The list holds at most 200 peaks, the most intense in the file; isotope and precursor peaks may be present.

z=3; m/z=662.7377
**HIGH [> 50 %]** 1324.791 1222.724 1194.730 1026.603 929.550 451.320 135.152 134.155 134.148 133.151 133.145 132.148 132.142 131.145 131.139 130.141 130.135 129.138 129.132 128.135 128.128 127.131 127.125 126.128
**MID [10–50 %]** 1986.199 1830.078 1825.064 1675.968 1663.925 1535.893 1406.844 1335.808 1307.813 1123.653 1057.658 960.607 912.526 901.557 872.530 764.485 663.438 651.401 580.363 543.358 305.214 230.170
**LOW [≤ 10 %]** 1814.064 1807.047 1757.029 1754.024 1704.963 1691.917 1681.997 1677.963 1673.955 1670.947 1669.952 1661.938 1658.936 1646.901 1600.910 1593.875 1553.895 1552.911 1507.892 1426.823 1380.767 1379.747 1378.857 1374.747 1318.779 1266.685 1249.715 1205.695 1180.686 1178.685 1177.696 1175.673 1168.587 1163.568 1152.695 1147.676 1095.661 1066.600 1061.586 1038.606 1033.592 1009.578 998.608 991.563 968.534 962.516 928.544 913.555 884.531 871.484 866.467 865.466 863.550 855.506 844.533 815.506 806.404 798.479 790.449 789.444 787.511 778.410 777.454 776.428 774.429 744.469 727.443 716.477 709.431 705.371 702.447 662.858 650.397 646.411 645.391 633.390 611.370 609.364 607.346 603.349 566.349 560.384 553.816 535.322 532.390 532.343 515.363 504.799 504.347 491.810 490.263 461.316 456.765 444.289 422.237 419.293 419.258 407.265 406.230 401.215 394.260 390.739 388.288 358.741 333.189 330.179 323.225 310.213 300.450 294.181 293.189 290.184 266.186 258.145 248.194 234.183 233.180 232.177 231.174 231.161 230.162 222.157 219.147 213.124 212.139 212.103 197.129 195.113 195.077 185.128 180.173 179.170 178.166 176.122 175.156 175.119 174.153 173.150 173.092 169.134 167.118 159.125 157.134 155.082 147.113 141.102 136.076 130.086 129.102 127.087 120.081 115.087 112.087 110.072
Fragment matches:
  451.320 y1
  580.363 y2
  651.401 y3
  764.485 y4
  863.550 y5
  960.607 y6
  1057.658 y7
  1426.823 y12
  461.316 b1
  231.161 b1++
  560.384 b2
  744.469 b4
  815.506 b5
  872.530 b6
  929.550 b7
  1026.603 b8
  1123.653 b9
  1222.724 b10
  1335.808 b11
  1406.844 b12
  1535.893 b13
  633.390 y3-H2O
  1507.892 y13-H2O
  543.358 b2-NH3
  727.443 b4-NH3
  798.479 b5-NH3
  855.506 b6-NH3
  912.526 b7-NH3
  456.765 b7-NH3++
  1009.578 b8-NH3
  504.799 b8-H2O++
  553.816 b9-NH3++
  1205.695 b10-NH3
  603.349 b10-NH3++
  1318.779 b11-NH3
  532.390 a2
  716.477 a4
  787.511 a5
  844.533 a6
  901.557 a7
  998.608 a8
  1095.661 a9
  1194.730 a10
  1307.813 a11
  1378.857 a12
  1986.199 precursor
  127.087 internal GP-CO
  155.082 internal GP
  157.134 internal LA-CO
  167.118 internal PP-CO
  169.134 internal VP-CO
  185.128 internal LA
  195.113 internal PP
  197.129 internal VP
  212.103 internal GGP
  294.181 internal PPV
  310.213 internal PVL
  407.265 internal PPVL
  607.346 internal PPVLAE
  112.087 imm(R-NH3)
  305.214 whole tag
  126.128 reporter ion
  127.125 reporter ion
  127.131 reporter ion
  128.128 reporter ion
  128.135 reporter ion
  129.132 reporter ion
  129.138 reporter ion
  130.135 reporter ion
  130.141 reporter ion
  131.139 reporter ion
  131.145 reporter ion
  132.142 reporter ion
  132.148 reporter ion
  133.145 reporter ion
  133.151 reporter ion
  134.148 reporter ion
  134.155 reporter ion
  135.152 reporter ion
Ranking:
1. [TMTpro]-RVPSAGGPPVLAEK[TMTpro] (confidence 99%)
Modifications: a TMTpro tag on the N-terminus and a TMTpro tag on K14
Molecular formula: C77[13C]14H154N20[15N]4O24
Monoisotopic mass: 1985.1919 Da
Matched intensity: 80%
Backbone bonds with an ion: 12 of 13
Protein: Striated muscle preferentially expressed protein kinase (SPEG, Q15772)
Measured neutral mass: 1985.191 Da

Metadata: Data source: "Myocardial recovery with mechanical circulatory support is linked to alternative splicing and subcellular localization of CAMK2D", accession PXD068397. The origin of the sample is Homo sapiens. The digestion used trypsin. Instrument: Q Exactive HF-X. Where isotope peaks gave a fragment's charge, it was converted to its singly charged m/z.